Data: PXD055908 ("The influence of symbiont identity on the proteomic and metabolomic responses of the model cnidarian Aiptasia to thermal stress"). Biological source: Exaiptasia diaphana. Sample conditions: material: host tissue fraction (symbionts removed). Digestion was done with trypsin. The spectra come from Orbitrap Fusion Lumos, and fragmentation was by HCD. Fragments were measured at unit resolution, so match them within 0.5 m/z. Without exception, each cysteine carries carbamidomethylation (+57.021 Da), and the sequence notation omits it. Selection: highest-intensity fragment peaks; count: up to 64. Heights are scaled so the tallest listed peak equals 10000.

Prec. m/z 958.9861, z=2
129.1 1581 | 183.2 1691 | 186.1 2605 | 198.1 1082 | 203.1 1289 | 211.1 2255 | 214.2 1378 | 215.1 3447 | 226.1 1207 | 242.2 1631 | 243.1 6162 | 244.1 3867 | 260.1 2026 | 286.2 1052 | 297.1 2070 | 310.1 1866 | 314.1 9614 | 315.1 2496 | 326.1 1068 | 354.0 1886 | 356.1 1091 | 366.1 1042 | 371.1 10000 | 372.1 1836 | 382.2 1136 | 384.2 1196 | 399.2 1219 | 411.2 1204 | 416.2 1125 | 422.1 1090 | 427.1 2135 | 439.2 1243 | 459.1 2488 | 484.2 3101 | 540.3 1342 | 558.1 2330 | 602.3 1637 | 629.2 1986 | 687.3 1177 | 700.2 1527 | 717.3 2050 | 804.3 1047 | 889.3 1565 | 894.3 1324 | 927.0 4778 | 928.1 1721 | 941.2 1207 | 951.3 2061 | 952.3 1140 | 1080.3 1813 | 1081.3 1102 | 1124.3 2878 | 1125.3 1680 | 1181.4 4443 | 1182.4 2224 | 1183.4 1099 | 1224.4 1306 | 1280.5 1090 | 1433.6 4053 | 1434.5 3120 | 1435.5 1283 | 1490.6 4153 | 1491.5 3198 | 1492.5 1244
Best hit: no confident match